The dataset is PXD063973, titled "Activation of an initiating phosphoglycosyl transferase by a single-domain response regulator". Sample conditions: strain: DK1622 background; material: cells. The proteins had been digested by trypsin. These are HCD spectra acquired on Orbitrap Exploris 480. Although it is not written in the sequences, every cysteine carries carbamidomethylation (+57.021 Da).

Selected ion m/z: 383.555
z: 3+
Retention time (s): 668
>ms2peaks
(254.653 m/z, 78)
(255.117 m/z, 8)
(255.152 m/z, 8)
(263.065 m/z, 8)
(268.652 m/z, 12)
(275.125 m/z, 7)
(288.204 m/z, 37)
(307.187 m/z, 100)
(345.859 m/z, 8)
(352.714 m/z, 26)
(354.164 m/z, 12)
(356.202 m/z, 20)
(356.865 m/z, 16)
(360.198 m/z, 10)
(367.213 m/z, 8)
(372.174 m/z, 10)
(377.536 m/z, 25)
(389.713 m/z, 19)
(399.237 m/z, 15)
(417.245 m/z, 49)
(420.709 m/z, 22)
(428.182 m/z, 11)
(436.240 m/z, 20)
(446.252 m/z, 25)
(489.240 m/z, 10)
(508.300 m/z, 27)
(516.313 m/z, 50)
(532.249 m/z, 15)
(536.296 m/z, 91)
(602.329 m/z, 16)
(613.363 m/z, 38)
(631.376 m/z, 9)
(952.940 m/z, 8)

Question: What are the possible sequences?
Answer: IREHPVELR
Certainty: confident

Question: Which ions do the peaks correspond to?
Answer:
288.20	y2+
417.25	y3+
516.31	y4+
613.36	y5+
307.19	y5++
345.86	y8+++
399.24	b3+
536.30	b4+
268.65	b4++
508.30	a4+